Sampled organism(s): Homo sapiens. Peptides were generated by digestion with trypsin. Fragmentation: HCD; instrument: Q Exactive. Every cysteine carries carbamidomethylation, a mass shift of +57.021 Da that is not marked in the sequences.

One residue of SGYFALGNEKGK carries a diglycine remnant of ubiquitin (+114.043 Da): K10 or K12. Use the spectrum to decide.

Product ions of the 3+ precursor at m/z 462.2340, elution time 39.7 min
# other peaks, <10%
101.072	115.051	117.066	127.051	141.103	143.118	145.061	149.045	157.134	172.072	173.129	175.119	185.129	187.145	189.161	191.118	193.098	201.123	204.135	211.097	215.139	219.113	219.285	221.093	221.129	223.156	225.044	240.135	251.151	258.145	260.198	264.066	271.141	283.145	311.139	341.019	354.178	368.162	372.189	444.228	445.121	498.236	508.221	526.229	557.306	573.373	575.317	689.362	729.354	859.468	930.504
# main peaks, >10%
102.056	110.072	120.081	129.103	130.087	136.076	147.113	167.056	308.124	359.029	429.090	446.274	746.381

When tested against y1 at 147.113 and y2 at 204.135, the placement at K10 holds and the placement at K12 does not. K10 is the modified position, so the peptide reads SGYFALGNEK(gg)GK.

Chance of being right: 99%
Interpreted peaks:
mz,ion
147.113,y1
204.135,y2
446.274,y3
575.317,y4
689.362,y5
746.381,y6
859.468,y7
930.504,y8
145.061,b2
308.124,b3
526.229,b5
129.103,y1-H2O
130.087,y1-NH3
557.306,y4-H2O
729.354,y6-NH3
127.051,b2-H2O
508.221,b5-H2O
117.066,a2
498.236,a5
157.134,internal-AL-CO
172.072,internal-GN
185.129,internal-AL
191.118,internal-FA-CO
193.098,internal-GY-CO
219.113,internal-FA
221.093,internal-GY
283.145,internal-YF-CO
311.139,internal-YF
354.178,internal-EK(gg)-H2O
368.162,internal-GYF
372.189,internal-EK(gg)
102.056,imm E
120.081,imm F
136.076,imm Y